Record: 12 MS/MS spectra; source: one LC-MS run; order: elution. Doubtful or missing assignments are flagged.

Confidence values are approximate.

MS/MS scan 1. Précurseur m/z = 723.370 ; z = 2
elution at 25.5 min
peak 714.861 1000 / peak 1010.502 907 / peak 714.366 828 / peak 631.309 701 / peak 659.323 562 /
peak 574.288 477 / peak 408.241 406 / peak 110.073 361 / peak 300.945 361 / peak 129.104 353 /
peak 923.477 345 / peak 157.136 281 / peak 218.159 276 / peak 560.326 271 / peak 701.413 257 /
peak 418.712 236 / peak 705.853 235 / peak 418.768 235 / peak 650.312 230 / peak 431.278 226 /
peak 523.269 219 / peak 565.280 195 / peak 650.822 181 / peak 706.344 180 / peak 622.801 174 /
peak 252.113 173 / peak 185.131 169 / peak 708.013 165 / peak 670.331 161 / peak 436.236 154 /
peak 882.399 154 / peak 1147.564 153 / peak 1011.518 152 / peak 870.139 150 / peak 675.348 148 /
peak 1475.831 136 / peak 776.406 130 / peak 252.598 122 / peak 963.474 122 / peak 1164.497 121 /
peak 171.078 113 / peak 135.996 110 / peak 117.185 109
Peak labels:
ion	m/z
y3	431.278
y4	560.326
y5	675.348
y6	776.406
y7	923.477
y8	1010.502
y9	1147.564
y9^2	574.288
y10^2	631.309
b2	185.131
b4	436.236
b5	523.269
b6	670.331
b11^2	650.312
y1-18	129.104
y9-18^2	565.280
y10-17^2	622.801
a2	157.136
a4	408.241
p-18^2	714.366
p-17^2	714.861
internal NH	252.113
immonium H	110.073
Assignment: ALNHSFTDEQRK
Assignment confidence: high, 99%
Modified residues: none; Backbone bonds with an ion: 9 of 11

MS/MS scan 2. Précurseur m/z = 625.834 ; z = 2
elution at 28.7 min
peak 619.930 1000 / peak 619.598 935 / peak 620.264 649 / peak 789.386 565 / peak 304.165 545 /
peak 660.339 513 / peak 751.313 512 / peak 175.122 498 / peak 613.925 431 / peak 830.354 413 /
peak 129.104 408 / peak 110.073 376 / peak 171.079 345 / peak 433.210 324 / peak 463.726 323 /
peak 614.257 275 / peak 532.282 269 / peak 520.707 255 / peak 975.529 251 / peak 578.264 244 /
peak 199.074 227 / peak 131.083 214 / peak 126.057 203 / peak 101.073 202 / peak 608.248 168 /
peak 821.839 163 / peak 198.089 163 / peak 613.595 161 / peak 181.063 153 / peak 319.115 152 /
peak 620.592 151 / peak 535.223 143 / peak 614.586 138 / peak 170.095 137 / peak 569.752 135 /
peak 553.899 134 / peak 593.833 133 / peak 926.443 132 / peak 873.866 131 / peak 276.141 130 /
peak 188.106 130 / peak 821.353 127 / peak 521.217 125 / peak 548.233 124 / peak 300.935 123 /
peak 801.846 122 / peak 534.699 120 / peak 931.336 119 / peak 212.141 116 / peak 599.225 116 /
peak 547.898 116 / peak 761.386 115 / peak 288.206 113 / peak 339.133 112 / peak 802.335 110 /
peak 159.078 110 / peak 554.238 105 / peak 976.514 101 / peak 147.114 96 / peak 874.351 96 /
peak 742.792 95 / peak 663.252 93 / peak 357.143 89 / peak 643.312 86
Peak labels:
ion	m/z
y1	175.122
y2	288.206
y6	761.386
y8	975.529
b2	276.141
b2-64	212.141
p-64^2	593.833
Assignment: M[+15.9949]KTINETEIR
Assignment confidence: fairly high, 90%
Modified residues: oxidation on M1; Backbone bonds with an ion: 4 of 9

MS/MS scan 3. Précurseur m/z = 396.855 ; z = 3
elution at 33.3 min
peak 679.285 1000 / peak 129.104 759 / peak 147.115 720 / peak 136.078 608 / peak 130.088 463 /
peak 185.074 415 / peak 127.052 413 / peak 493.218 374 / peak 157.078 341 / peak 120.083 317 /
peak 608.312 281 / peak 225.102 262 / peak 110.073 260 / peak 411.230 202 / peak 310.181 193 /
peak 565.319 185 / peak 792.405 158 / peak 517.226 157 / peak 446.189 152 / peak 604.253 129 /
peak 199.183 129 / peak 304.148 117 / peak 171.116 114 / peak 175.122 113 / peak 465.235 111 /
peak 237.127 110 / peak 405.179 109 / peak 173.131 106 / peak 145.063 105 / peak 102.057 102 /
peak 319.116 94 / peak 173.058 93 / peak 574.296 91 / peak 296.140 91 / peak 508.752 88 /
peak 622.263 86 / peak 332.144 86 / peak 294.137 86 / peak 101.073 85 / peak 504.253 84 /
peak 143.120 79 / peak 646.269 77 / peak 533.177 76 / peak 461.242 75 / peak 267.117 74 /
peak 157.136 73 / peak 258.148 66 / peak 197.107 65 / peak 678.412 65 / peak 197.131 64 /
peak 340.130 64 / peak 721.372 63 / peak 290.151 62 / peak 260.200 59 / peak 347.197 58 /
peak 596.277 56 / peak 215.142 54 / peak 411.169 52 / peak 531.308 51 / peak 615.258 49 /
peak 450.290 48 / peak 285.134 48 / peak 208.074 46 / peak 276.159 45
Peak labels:
ion	m/z
y1	147.115
y2	310.181
y3	411.230
y4	574.296
y5	721.372
y6	792.405
y7^2	465.235
y8^2	508.752
b2	173.058
b6	615.258
y1-18	129.104
y1-17	130.088
a2	145.063
internal SHA	296.140
internal DSH	340.130
internal DSHA	411.169
immonium H	110.073
immonium F	120.083
immonium Y	136.078
Assignment: GDSHAFYTYK
Assignment confidence: high, 99%
Modified residues: none; Backbone bonds with an ion: 8 of 9

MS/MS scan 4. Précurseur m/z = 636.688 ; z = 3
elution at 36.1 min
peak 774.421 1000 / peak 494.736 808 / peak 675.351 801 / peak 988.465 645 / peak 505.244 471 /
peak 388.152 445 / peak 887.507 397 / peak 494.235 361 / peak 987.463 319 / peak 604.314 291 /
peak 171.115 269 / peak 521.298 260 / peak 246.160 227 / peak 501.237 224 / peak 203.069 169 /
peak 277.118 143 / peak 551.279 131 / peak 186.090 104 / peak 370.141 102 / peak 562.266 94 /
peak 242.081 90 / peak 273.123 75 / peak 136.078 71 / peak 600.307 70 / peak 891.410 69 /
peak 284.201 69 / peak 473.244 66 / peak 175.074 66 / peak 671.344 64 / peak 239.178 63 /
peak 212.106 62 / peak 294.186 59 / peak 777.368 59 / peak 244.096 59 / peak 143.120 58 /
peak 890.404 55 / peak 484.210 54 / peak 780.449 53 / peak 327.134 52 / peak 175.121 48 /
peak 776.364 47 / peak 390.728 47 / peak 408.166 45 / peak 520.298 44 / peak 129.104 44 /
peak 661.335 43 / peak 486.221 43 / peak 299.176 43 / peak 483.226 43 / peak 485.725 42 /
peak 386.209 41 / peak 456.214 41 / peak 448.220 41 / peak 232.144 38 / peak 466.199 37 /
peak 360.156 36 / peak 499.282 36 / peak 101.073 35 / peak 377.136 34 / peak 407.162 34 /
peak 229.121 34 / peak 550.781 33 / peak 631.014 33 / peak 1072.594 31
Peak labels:
ion	m/z
y7	780.449
y7^2	390.728
b11-18^2	604.314
p-17^3	631.014
Assignment: NTTDKEIVINPHIQSAK
Assignment confidence: low, 50%

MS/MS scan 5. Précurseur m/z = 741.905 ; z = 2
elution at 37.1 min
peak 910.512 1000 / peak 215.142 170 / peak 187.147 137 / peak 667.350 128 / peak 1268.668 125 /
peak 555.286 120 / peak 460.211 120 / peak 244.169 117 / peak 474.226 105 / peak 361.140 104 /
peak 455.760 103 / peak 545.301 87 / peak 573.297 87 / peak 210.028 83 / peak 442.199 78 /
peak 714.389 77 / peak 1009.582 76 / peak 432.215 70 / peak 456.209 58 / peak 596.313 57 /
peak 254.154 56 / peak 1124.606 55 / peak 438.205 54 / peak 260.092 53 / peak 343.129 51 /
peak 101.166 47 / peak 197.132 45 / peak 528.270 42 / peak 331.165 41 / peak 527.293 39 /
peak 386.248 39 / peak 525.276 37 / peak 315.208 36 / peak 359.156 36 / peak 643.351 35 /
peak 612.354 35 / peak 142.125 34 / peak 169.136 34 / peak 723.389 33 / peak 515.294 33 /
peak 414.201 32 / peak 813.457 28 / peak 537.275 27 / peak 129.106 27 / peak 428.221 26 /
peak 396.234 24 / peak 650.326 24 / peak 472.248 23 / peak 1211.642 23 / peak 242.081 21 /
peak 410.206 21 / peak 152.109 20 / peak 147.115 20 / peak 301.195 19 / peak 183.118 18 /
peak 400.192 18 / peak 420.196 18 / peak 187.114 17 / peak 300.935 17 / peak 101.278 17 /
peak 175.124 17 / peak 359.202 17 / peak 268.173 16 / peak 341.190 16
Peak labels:
ion	m/z
y1	147.115
y2	244.169
y3	315.208
y4	386.248
y5	515.294
y6	643.351
y7	714.389
y8	813.457
y9	910.512
y9^2	455.760
y10	1009.582
y11	1124.606
y12	1211.642
y13	1268.668
b2	215.142
b4	359.202
b5	474.226
b6	573.297
b2-18	197.132
b3-18	254.154
b4-18	341.190
b6-18	555.286
a2	187.147
a6	545.301
internal GSD-18	242.081
internal GSD	260.092
internal TGSD	361.140
internal VAQE	428.221
internal PVAQE	525.276
internal PVAQEA	596.313
Assignment: LTGSDVPVAQEAAPK
Assignment confidence: high, 99%
Modified residues: none; Backbone bonds with an ion: 13 of 14

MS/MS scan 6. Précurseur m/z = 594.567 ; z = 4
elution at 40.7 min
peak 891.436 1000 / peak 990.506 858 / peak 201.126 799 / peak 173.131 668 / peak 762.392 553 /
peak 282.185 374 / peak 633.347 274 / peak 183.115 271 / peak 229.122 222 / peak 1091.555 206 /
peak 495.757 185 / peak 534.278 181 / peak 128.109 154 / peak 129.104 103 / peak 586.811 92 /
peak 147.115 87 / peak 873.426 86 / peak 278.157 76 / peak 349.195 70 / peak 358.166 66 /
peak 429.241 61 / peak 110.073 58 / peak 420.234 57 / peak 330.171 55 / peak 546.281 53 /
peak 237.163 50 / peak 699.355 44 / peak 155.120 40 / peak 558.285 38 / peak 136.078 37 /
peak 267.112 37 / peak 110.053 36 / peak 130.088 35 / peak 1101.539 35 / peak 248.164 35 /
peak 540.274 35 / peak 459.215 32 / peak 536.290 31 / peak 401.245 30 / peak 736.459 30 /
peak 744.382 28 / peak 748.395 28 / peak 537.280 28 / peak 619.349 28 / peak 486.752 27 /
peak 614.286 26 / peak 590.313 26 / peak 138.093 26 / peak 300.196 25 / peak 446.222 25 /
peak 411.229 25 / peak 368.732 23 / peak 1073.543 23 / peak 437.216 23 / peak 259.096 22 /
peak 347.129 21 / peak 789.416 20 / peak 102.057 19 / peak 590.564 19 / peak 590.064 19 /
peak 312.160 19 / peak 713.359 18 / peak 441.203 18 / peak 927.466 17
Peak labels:
ion	m/z
y1	147.115
y2	248.164
y6	619.349
y7	748.395
y14^2	789.416
b2	267.112
b5	536.290
b6	699.355
b8	927.466
y1-18	129.104
y1-17	130.088
p-18^4	590.064
p-17^4	590.313
immonium E	102.057
immonium H	110.073
immonium Y	136.078
p-17^4 iso1	590.564
Assignment: HEIVGYVEKEVTDKEGNTVTK
Assignment confidence: fairly high, 90%
Modified residues: none; Backbone bonds with an ion: 9 of 20

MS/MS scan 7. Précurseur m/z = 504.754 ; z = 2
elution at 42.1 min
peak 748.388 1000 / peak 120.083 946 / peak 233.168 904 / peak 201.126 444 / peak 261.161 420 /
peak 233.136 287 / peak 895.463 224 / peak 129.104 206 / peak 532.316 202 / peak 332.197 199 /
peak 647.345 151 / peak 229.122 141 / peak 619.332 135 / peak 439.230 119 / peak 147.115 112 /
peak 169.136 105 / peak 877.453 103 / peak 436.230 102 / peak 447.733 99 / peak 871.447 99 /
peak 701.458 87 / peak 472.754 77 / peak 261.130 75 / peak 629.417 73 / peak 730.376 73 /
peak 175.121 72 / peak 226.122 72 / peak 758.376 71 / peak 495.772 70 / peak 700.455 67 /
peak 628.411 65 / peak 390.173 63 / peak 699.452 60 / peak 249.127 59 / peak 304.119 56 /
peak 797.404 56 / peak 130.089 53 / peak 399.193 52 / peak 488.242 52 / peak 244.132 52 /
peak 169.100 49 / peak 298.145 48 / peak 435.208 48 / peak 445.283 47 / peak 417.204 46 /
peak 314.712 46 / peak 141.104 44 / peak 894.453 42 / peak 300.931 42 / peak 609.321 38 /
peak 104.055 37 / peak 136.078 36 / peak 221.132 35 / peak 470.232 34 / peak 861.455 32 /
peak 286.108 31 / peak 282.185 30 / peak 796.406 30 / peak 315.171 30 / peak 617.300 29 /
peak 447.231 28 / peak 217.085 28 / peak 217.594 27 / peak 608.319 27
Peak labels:
ion	m/z
y1	175.121
y3	435.208
y5	619.332
y7	861.455
b2	261.130
b3	390.173
a2	233.136
p-64^2	472.754
immonium M	104.055
Assignment: M[+15.9949]IELAMER
Assignment confidence: fairly high, 90%
Modified residues: oxidation on M1; Backbone bonds with an ion: 5 of 7
Further peaks fit a co-eluting peptide: LFTDSLANK [z=2] - y1 147.115, b2 261.161, y3 332.197, y4 445.283, y5 532.316, y6 647.345, y7 748.388, y8 895.463

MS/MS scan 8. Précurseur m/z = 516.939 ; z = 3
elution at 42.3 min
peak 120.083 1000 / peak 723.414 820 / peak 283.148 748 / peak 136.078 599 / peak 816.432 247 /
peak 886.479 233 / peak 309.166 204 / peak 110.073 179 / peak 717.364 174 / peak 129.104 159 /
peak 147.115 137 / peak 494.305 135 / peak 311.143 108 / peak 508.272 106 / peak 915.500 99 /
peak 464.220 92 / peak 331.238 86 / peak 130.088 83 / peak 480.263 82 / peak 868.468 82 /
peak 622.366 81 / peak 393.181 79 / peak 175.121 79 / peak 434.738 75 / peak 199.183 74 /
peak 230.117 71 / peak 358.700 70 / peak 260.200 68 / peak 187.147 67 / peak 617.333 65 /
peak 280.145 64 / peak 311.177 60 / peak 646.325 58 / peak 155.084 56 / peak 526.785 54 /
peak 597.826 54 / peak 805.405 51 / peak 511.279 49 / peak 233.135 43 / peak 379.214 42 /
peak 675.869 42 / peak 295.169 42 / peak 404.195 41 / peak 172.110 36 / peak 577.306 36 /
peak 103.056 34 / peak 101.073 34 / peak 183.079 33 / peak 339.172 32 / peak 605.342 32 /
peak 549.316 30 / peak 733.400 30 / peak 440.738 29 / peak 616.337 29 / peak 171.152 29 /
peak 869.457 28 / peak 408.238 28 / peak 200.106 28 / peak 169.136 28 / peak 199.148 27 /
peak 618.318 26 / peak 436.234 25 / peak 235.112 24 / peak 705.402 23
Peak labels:
ion	m/z
y1	147.115
y1-17	130.088
a2	233.135
immonium H	110.073
immonium Y	136.078
Assignment: M[+15.9949]LGDYHSVVIEAAK
Assignment confidence: low, 50%

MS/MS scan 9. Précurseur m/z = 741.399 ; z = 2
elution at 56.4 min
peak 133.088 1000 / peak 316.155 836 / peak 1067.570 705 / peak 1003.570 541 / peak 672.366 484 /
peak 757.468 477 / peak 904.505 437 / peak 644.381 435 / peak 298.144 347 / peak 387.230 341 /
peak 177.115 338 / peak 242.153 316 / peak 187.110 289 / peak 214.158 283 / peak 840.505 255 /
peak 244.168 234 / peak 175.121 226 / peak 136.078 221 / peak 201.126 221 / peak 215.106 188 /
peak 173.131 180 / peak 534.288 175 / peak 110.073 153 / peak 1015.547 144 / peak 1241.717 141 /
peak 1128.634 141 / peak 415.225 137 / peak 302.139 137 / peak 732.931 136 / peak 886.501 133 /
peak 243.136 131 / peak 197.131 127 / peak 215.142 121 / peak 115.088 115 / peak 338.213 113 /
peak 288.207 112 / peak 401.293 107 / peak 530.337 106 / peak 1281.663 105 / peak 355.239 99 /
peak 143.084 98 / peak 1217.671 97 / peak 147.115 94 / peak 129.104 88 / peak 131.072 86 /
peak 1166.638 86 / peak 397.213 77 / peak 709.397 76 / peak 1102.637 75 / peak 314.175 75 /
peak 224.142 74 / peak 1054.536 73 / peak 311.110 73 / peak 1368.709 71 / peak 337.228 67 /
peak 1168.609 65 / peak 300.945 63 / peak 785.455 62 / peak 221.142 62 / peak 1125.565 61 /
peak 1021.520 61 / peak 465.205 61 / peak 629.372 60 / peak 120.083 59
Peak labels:
ion	m/z
y1	175.121
y2	288.207
y3	401.293
y4	530.337
y5	644.381
y6	757.468
y7	904.505
y8	1067.570
y8^2	534.288
y9	1166.638
y10	1281.663
y11	1368.709
b2	201.126
b3	316.155
b4	415.225
y7-64	840.505
y7-18	886.501
y8-64	1003.570
y9-64	1102.637
y10-64	1217.671
b3-18	298.144
b4-18	397.213
a2	173.131
a4	387.230
p-64^2	709.397
internal DV-28	187.110
internal DV	215.106
internal EL-28	215.142
internal EL	243.136
internal SDV	302.139
internal YM[+15.9949]	311.110
internal SDVY	465.205
immonium Y	136.078
Assignment: LSDVYM[+15.9949]INELLR
Assignment confidence: high, 99%
Modified residues: oxidation on M6; Backbone bonds with an ion: 11 of 11
Further peaks fit a co-eluting peptide: QIILETIPGLEEK [z=2] - y1 147.115, b2 242.153, b3 355.239, y6 672.366, y7 785.455, y9 1015.547, y10 1128.634, y11 1241.717

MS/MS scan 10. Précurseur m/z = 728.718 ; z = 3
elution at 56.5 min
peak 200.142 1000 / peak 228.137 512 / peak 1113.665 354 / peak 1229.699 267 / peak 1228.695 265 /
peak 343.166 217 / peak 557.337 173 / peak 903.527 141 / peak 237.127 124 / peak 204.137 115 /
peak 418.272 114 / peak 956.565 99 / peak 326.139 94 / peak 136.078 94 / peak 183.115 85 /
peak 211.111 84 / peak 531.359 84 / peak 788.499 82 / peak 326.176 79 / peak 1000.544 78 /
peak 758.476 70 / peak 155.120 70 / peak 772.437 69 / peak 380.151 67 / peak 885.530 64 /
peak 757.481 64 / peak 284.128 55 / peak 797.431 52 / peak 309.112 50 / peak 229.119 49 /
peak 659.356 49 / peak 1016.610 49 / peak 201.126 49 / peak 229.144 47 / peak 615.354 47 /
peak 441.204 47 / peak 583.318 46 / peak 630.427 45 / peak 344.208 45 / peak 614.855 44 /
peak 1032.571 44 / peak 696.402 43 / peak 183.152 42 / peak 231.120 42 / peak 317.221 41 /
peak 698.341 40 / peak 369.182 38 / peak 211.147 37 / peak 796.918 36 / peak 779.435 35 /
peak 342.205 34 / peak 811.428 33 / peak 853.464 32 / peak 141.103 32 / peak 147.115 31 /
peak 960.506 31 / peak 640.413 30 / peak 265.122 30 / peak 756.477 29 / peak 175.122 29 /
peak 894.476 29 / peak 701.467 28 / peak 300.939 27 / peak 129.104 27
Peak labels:
ion	m/z
y1	175.122
y9	1032.571
y15^2	796.918
y16^2	853.464
y18^2	960.506
b2	265.122
b3	380.151
y17-17^2	894.476
a2	237.127
immonium Y	136.078
Assignment: TYDVIVDFAGAPVKDSMSLR
Assignment confidence: fairly high, 90%
Modified residues: none; Backbone bonds with an ion: 6 of 19
Further peaks fit a co-eluting peptide: NIDPLDSAVITIGK [z=2] - y1 147.115, y2 204.137, b2 228.137, y3 317.221, b3 343.166, y4 418.272, y5 531.359, y6 630.427, y7 701.467, y8 788.499, y9 903.527, y10 1016.610, y11 1113.665, y12 1228.695

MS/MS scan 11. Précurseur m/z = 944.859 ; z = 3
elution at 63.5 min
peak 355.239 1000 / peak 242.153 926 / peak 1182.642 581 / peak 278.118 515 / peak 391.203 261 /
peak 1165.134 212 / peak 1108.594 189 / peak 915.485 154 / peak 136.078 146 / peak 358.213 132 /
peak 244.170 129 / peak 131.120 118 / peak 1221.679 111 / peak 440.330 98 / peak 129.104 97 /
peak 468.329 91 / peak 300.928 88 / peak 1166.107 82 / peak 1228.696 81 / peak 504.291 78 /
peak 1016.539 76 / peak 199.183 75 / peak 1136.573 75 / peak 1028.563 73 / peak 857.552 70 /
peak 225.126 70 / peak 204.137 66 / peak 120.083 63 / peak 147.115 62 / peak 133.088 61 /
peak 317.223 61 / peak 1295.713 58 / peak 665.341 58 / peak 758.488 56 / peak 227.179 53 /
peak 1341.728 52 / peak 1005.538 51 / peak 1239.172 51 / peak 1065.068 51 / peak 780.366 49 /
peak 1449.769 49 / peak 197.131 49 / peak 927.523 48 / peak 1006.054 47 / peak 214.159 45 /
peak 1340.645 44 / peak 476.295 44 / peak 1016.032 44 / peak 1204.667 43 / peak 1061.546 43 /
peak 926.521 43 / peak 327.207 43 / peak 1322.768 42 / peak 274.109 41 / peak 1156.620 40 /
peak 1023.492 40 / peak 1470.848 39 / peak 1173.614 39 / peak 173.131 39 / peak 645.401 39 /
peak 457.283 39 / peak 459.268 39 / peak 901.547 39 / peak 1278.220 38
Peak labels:
ion	m/z
y1	147.115
y2	204.137
y3	317.223
y6	645.401
y7	758.488
y8	857.552
y19^2	1065.068
y20^2	1108.594
y21^2	1165.134
y22^2	1221.679
y23^2	1278.220
b2	278.118
b3	391.203
b4	504.291
y1-18	129.104
y21-17^2	1156.620
a4	476.295
internal VLN	327.207
immonium Y	136.078
Assignment: YNIILSNSDNNEEKELVVLNTLLGK
Assignment confidence: fairly high, 90%
Modified residues: none; Backbone bonds with an ion: 11 of 24

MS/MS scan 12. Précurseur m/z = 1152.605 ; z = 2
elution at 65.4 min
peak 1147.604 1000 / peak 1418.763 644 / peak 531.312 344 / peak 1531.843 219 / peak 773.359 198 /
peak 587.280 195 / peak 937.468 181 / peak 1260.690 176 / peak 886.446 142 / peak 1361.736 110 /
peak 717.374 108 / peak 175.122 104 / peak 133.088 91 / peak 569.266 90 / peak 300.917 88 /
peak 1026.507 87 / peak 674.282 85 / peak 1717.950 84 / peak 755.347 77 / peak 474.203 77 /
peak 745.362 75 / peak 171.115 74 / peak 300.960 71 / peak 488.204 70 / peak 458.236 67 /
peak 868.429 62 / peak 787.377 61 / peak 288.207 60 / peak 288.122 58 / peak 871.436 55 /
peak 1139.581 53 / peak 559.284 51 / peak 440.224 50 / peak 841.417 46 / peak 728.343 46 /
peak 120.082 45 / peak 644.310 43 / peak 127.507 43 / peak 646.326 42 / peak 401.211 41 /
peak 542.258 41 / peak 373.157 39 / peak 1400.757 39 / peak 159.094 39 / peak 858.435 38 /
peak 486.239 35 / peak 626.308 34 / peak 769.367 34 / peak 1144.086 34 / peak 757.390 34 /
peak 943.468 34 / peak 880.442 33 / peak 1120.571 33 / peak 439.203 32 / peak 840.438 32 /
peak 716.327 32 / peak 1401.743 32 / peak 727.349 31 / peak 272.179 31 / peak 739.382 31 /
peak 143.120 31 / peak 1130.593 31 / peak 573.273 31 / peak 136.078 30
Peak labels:
ion	m/z
y1	175.122
y2	288.207
y4	531.312
y6	717.374
y7	880.442
y8	937.468
y10	1147.604
y11	1260.690
y12	1361.736
y13	1418.763
y14	1531.843
y15	1717.950
b2	171.115
b4	401.211
b5	458.236
b6	587.280
b7	773.359
b8	886.446
b9	943.468
y10-17	1130.593
y13-18	1400.757
y13-17	1401.743
b5-18	440.224
b6-18	569.266
b7-18	755.347
b8-18	868.429
b10-18	1026.507
b11-18	1139.581
a2	143.120
a6	559.284
a7	745.362
p-17^2	1144.086
internal ETG	288.122
internal GEW	373.157
internal TGEW	474.203
internal GEWI	486.239
immonium Y	136.078
immonium W	159.094
Assignment: VAETGEWIGTLPIGYADGWLR
Assignment confidence: high, 99%
Modified residues: none; Backbone bonds with an ion: 15 of 20

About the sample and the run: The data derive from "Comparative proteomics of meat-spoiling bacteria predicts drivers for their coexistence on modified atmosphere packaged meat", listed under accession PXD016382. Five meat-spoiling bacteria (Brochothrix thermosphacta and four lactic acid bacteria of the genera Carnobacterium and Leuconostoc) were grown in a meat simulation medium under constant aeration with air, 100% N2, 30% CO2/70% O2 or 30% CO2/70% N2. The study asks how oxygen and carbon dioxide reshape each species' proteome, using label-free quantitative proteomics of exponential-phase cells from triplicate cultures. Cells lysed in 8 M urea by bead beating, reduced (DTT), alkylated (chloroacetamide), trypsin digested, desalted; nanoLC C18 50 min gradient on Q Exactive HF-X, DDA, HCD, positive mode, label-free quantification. Sample details: material: bacterial cells; medium: meat simulation medium; time: exponential growth phase. Proteolytic enzyme: trypsin. These are HCD spectra acquired on Q Exactive HF-X.